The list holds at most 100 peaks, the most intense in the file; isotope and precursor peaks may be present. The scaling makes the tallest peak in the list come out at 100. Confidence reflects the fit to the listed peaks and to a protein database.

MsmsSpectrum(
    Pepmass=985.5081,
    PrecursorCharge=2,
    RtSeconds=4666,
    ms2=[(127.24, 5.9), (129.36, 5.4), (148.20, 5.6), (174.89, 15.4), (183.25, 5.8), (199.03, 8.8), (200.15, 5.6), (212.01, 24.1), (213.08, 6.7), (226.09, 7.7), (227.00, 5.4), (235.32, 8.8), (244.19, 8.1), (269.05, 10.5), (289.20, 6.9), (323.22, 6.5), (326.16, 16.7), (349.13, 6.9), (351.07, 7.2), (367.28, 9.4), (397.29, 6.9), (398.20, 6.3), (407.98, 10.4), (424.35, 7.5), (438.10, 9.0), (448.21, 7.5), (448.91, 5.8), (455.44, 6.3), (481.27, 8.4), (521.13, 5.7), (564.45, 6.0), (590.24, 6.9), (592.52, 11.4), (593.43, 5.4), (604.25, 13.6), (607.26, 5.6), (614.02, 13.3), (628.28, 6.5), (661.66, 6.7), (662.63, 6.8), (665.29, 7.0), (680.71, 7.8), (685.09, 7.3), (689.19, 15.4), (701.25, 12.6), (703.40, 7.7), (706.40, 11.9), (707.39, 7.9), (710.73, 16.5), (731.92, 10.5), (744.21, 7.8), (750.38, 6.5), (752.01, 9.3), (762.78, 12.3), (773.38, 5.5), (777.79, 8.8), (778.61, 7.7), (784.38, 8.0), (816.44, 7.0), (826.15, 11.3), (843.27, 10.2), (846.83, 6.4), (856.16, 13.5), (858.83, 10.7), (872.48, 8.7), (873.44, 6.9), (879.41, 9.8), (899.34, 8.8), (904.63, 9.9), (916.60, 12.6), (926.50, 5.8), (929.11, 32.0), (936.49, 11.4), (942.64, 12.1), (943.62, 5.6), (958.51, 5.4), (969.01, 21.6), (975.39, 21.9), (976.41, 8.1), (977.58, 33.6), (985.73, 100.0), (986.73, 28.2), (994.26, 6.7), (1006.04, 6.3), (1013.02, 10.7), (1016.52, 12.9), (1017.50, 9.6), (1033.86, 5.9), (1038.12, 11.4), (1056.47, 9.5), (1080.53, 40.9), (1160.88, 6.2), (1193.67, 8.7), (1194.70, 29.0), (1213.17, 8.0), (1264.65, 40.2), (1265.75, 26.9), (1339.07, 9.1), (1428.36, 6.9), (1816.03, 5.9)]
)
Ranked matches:
#1 NPGAGPLVAISSGANLNFDR - 98%
Molecular formula: C85H136N26O28; Calculated monoisotopic mass: 1969.0017 Da; Mass error: -0.0 ppm; Backbone bonds with an ion: 8 of 19; Protein match: L-threonine dehydratase (ilvA, A0A2N9AQA7); Residues: 332-351; Organism: Methylorubrum extorquens; Residues whose order the peaks leave open: N1-P2, A4-G5, P6-L7, S12-R20
Peak annotations:
  1080.53 y10
  1193.67 y11
  1264.65 y12
  212.01 b2
  269.05 b3
  397.29 b5
  607.26 b7
  706.40 b8
  977.58 b11
  323.22 b4-NH3
  590.24 b7-NH3
  872.48 b10-H2O
  1265.75 y12 isotope

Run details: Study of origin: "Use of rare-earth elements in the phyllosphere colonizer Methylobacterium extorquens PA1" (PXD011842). Taxonomy: Methylorubrum extorquens PA1. Recorded for this sample: strain: PA1; material: bacterial cells. Digestion protease: trypsin. Precursors were fragmented using HCD; instrument: Orbitrap Fusion. Expect fragment mass errors of up to 0.5 m/z.